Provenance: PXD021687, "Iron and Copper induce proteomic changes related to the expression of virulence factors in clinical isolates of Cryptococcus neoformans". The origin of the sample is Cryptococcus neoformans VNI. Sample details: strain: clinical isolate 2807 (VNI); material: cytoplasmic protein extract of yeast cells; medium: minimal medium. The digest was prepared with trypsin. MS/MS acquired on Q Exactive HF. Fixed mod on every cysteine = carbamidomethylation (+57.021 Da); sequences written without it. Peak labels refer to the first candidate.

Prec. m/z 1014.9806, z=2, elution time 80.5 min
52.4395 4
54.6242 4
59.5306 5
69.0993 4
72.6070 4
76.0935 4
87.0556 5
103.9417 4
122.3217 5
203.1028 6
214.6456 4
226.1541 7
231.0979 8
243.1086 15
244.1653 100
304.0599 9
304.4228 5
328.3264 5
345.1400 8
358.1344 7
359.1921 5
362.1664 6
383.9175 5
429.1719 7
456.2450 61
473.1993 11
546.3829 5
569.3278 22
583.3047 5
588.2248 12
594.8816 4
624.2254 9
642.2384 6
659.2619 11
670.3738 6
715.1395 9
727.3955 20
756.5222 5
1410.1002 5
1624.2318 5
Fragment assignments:
244.1653	y2
359.1921	y3
456.2450	y4
569.3278	y5
670.3738	y6
727.3955	y7
231.0979	b2
345.1400	b3
473.1993	b4
588.2248	b5
659.2619	b6
226.1541	y2-H2O
642.2384	b6-NH3
203.1028	a2
243.1086	NQ internal
358.1344	NQD internal
429.1719	NQDA internal
87.0556	imm(N)
Candidate: TENQDAIDGCVVGTLPDPK, 0.99
Mods: only the fixed ones
Chemical formula: C84H137N23O33S
Mass error: -0.2 ppm
Cleavages seen: 11 of 18
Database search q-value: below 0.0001
Protein's organism: Cryptococcus neoformans
Residues whose order the peaks leave open: T1-E2, I7-V12, P18-K19